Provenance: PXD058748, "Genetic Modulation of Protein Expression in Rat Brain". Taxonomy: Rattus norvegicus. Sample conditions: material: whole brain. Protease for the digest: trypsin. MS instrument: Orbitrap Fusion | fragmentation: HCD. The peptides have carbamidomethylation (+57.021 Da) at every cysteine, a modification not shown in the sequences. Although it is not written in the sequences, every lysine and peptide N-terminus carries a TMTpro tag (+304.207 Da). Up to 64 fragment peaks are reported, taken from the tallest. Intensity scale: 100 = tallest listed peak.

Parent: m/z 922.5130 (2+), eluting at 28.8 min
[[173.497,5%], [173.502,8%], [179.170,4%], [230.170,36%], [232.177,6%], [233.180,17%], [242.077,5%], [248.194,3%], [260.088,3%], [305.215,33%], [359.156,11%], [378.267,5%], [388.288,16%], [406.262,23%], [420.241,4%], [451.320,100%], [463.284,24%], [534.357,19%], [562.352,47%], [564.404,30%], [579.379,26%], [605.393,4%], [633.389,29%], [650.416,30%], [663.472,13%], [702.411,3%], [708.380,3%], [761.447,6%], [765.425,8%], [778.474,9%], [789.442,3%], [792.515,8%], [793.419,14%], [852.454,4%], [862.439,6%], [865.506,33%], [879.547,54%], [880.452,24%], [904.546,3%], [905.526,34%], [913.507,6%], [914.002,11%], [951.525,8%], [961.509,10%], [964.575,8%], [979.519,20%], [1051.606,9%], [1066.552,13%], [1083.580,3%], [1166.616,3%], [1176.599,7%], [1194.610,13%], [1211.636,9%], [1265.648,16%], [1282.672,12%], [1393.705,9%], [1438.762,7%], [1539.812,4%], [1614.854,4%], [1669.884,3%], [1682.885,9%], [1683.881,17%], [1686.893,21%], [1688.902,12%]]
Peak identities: 451.320 (y1); 579.379 (y2); 650.416 (y3); 778.474 (y4); 865.506 (y5); 964.575 (y6); 1051.606 (y7); 1211.636 (y8); 1282.672 (y9); 1438.762 (y11); 406.262 (b1); 463.284 (b2); 562.352 (b3); 633.389 (b4); 793.419 (b5); 880.452 (b6); 979.519 (b7); 1066.552 (b8); 1194.610 (b9); 1265.648 (b10); 1393.705 (b11); 761.447 (y4-NH3); 862.439 (b6-H2O); 961.509 (b7-H2O); 1176.599 (b9-H2O); 378.267 (a1); 534.357 (a3); 605.393 (a4); 765.425 (a5); 852.454 (a6); 951.525 (a7); 1166.616 (a9); 913.507 (p-H2O^2); 914.002 (p-NH3^2); 305.215 (cleaved tag)
Candidates: {"TGVACSVSQAQK": "99%"}
Monoisotopic mass: 1843.0119 Da
Precursor error: -0.2 ppm
Share of listed intensity explained: 64%
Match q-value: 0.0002
Precursor neutral mass: 1843.011 Da